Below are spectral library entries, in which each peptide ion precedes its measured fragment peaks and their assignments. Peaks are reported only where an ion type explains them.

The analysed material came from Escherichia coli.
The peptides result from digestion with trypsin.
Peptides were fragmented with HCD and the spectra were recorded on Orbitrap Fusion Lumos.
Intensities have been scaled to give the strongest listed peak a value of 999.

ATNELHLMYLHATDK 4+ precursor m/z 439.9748
pico m/z 173.093, int. 179 [b2]
pico m/z 286.147, int. 92 [y5^2]
pico m/z 434.226, int. 174 [y4]
pico m/z 435.472, int. 292 [p-H2O^4]
pico m/z 435.722, int. 343 [p-NH3^4]
pico m/z 490.920, int. 99 [y12^3]
pico m/z 528.935, int. 999 [y13^3]
pico m/z 546.284, int. 112 [y9^2]
pico m/z 562.617, int. 478 [y14^3]
pico m/z 571.285, int. 142 [y5]
pico m/z 614.813, int. 324 [y10^2]
pico m/z 671.356, int. 71 [y11^2]
pico m/z 671.857, int. 111 [y11^2 isotope]
pico m/z 726.872, int. 75 [y12-H2O^2]
pico m/z 735.879, int. 82 [y12^2]
pico m/z 736.378, int. 114 [y12^2 isotope]
pico m/z 847.434, int. 69 [y7]
pico m/z 978.472, int. 121 [y8]
pico m/z 1091.563, int. 90 [y9]
Confidence in the match: 99%